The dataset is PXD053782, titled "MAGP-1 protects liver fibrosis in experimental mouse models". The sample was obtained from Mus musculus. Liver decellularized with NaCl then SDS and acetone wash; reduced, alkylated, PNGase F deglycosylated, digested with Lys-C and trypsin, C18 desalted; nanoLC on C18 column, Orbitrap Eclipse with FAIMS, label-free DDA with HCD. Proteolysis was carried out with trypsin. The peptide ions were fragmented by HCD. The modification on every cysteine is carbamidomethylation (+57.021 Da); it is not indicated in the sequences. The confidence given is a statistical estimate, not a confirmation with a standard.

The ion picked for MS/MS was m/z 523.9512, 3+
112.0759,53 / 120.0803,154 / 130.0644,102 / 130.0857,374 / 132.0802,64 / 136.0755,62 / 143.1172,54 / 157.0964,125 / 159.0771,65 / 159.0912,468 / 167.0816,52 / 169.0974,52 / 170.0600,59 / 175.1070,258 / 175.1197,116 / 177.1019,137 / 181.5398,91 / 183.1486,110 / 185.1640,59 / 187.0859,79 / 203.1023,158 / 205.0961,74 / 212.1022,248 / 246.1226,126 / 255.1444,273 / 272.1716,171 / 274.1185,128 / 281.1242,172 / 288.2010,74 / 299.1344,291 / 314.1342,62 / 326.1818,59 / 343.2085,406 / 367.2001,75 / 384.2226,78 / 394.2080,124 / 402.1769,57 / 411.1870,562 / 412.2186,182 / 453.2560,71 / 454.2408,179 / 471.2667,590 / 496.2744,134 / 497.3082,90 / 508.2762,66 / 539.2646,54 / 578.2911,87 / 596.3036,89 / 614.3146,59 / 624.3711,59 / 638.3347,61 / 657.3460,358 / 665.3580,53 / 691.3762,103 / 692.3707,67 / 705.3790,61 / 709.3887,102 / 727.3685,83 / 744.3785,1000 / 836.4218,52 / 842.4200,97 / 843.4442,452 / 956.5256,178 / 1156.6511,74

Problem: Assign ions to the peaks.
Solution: 159.0912 = imm. W, 169.0974 = int AP, 175.1070 = a2, 175.1197 = y1, 203.1023 = b2, 212.1022 = int PN, 246.1226 = int SW-CO, 255.1444 = y2-NH3, 272.1716 = y2, 274.1185 = int SW, 281.1242 = int PNS-H2O, 299.1344 = int PNS, 326.1818 = y3-NH3, 343.2085 = y3, 402.1769 = int SWQ, 412.2186 = int PNSL, 453.2560 = y4-H2O, 454.2408 = y4-NH3, 471.2667 = y4, 596.3036 = b6-H2O, 614.3146 = b6, 624.3711 = int PNSLLV, 657.3460 = y5, 709.3887 = b7-H2O, 744.3785 = y6, 843.4442 = y7, 956.5256 = y8, 1156.6511 = y10

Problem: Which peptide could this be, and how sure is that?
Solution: TTPNSLLVSWQAPR (0.99)